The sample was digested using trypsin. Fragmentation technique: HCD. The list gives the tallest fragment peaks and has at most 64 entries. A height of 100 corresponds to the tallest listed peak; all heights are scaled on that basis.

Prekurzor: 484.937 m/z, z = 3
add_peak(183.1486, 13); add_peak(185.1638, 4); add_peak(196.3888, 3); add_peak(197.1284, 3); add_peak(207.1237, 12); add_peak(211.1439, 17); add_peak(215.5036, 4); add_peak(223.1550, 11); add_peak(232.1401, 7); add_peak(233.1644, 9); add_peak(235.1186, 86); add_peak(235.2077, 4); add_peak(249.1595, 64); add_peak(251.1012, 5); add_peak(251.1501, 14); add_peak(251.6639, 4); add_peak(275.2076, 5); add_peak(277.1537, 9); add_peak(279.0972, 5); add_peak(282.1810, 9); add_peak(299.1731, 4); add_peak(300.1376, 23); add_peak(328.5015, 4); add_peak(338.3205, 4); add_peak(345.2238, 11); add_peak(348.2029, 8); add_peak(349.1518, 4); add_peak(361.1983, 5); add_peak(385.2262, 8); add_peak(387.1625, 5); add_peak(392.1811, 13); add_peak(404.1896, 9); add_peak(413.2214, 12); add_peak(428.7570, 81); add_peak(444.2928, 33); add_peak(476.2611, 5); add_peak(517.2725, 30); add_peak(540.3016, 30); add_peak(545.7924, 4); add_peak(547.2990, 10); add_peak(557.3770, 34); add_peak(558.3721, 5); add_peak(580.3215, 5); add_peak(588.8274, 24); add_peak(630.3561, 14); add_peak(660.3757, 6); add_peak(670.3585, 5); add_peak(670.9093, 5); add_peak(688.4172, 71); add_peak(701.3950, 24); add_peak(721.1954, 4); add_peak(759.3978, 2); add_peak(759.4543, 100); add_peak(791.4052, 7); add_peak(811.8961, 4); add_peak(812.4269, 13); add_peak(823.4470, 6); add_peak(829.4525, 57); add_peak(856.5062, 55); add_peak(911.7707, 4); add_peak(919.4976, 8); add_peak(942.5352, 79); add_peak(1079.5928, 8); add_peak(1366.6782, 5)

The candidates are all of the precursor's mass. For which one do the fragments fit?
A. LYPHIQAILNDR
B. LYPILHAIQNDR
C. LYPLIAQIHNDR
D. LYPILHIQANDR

LYPHIQAILNDR, labeled A. Count the b and y ions that match: 12 for A, 6 for B, 6 for C and 6 for D.

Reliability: secure, 99%
Identified fragments: 404.19 [y3], 517.27 [y4], 630.36 [y5], 701.40 [y6], 829.45 [y7], 942.54 [y8], 1079.59 [y9], 540.30 [y9++], 588.83 [y10++], 670.36 [y11++], 277.15 [b2], 823.45 [b7], 387.16 [y3-NH3], 812.43 [y7-NH3], 919.50 [b8-NH3], 249.16 [a2], 348.20 [int PHI], 476.26 [int PHIQ], 547.30 [int PHIQA]
Probably mixed in: IPAMLVIGR, 2+, precursor 485.30. Ions: 211.14 [b2], 232.14 [y2], 282.18 [b3], 345.22 [y3], 413.22 [b4], 444.29 [y4], 557.38 [y5], 688.42 [y6], 759.45 [y7], 856.51 [y8]